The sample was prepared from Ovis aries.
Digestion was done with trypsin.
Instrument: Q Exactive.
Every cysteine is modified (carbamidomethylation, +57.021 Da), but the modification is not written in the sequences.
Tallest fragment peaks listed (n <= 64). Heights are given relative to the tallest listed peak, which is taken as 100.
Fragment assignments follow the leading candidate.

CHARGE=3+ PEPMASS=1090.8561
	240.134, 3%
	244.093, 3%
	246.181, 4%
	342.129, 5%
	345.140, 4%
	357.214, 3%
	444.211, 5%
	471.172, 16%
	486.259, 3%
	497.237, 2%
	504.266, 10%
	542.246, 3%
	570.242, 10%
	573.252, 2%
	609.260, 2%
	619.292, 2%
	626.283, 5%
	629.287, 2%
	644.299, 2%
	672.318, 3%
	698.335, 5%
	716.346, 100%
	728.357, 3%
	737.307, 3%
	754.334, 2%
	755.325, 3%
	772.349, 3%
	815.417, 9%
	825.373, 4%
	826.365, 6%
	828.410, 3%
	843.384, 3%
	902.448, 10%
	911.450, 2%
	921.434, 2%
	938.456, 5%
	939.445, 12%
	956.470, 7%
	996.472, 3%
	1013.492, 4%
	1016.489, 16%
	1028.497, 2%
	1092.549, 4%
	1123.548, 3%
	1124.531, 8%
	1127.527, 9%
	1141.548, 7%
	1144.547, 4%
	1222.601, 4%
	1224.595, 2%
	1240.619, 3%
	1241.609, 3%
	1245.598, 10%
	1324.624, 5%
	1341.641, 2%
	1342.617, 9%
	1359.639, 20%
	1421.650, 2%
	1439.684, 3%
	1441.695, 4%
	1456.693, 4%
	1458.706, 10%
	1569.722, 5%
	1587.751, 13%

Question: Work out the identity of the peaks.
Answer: 246.181 y2 | 504.266 y4 | 619.292 y5 | 716.346 y6 | 815.417 y7 | 902.448 y8 | 1016.489 y9 | 1144.547 y10 | 1245.598 y11 | 1359.639 y12 | 1458.706 y13 | 1587.751 y14 | 772.349 b6 | 843.384 b7 | 956.470 b8 | 1013.492 b9 | 1141.548 b10 | 1240.619 b11 | 1456.693 b13 | 357.214 y3-H2O | 486.259 y4-H2O | 698.335 y6-H2O | 1127.527 y10-NH3 | 1342.617 y12-NH3 | 1241.609 y23-NH3(2+) | 240.134 b2-NH3 | 497.237 b4-NH3 | 626.283 b5-NH3 | 754.334 b6-H2O | 755.325 b6-NH3 | 825.373 b7-H2O | 826.365 b7-NH3 | 938.456 b8-H2O | 939.445 b8-NH3 | 996.472 b9-NH3 | 1123.548 b10-H2O | 1124.531 b10-NH3 | 1222.601 b11-H2O | 244.093 int DQ | 342.129 int PDE | 345.140 int TDQ | 444.211 int QVTD | 471.172 int PDEE | 570.242 int PDEEV

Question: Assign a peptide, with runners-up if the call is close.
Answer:
1. QKQEEEALGQVTDQVEVNTQNSVPDEEVK, near certain, 99%

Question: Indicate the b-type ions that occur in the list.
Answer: b6, b7, b8, b9, b10, b11 and b13.

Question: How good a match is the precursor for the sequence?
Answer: The computed m/z is 1090.8585; the error is therefore -2.2 ppm.